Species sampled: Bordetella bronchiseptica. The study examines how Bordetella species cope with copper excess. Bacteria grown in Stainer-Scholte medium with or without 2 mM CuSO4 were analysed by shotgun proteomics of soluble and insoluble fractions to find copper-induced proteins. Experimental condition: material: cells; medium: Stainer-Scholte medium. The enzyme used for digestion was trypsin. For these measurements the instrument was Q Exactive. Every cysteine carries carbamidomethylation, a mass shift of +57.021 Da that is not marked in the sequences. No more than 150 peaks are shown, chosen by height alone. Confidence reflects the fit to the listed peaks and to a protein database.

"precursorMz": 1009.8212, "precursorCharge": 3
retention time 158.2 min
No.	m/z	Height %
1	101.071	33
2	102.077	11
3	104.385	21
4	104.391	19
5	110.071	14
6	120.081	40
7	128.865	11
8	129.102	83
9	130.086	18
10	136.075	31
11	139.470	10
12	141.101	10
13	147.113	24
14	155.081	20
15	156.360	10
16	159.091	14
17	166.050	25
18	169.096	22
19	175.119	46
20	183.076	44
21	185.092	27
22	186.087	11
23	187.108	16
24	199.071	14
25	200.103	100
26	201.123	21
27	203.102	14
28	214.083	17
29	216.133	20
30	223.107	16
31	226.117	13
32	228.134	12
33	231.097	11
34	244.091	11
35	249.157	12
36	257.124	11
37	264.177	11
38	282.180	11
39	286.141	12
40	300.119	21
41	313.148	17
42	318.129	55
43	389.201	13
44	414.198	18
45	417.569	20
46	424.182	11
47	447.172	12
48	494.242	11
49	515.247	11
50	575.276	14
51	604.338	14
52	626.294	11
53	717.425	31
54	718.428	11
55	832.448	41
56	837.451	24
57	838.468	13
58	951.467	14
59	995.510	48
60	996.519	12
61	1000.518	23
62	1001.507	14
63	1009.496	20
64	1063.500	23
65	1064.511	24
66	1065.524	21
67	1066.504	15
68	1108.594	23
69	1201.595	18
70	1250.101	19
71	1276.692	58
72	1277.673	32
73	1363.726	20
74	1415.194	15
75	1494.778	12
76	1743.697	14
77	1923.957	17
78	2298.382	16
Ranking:
1) AQSGSVTEESKPSTQM(+15.99)SPALYDLTSLQR	probable
Modifications: oxidation on M16; Bond coverage: 10 of 27; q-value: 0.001; Source protein: DNA topoisomerase (topB_1, A0ABR4RIT1); Protein's organism: Bordetella bronchiseptica; Order not fixed by the main ion series: A1-Q2, S3-K11, P12-M16, P18-A19, T24-Q27
Fragment ions:
175.119 → y1
604.338 → y5
717.425 → y6
832.448 → y7
995.510 → y8
1108.594 → y9
1276.692 → y11
1363.726 → y12
1923.957 → y17
200.103 → b2
183.076 → b2-NH3
282.180 → int PAL
286.141 → int PST
414.198 → int PSTQ
447.172 → int TEES
101.071 → Imm-Q
136.075 → Imm-Y
718.428 → y6 M+1
996.519 → y8 M+1